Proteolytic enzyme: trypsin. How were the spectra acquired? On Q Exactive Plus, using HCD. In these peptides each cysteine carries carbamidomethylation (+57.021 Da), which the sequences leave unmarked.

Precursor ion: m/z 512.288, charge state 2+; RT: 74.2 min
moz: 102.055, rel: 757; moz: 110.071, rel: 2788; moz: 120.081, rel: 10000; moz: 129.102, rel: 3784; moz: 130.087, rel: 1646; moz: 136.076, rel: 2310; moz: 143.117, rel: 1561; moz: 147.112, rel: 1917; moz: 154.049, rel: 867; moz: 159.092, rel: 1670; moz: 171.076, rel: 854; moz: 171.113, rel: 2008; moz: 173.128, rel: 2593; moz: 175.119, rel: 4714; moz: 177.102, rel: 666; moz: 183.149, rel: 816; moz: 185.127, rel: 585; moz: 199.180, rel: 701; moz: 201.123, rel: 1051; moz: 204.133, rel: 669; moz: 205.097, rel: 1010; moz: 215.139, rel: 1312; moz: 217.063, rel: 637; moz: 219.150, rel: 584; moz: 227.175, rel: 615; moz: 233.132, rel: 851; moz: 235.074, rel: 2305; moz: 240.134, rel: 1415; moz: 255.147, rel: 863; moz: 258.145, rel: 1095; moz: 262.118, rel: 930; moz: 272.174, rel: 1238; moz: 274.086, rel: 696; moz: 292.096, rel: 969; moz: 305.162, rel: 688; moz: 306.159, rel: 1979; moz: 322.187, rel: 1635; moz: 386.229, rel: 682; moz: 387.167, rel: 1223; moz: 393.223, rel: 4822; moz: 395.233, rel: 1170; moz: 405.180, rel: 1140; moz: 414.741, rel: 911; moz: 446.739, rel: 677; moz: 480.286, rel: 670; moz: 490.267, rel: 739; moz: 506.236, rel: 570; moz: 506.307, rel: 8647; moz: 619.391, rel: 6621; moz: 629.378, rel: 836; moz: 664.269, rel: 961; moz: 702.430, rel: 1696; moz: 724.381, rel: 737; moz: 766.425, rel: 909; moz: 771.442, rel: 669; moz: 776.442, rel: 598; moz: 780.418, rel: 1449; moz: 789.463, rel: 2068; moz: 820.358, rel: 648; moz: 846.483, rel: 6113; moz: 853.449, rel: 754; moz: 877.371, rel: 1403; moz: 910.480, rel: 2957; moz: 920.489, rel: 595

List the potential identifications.
LGSM[Oxidation]ILAFR (99%)

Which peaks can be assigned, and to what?
175.119	y1
322.187	y2
393.223	y3
506.307	y4
619.391	y5
766.425	y6
910.480	y8
171.113	b2
258.145	b3
405.180	b4
305.162	y2-NH3
702.430	y6-CH4SO
789.463	y7-CH4SO
846.483	y8-CH4SO
446.739	y8-H2O²⁺
240.134	b3-H2O
387.167	b4-H2O
143.117	a2
480.286	p-CH4SO²⁺
185.127	internal LA
199.180	internal IL-CO
217.063	internal SM[Oxidation]-H2O
227.175	internal IL
235.074	internal SM[Oxidation]
274.086	internal GSM[Oxidation]-H2O
292.096	internal GSM[Oxidation]
120.081	F immonium

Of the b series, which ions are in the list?
b2, b3 and b4.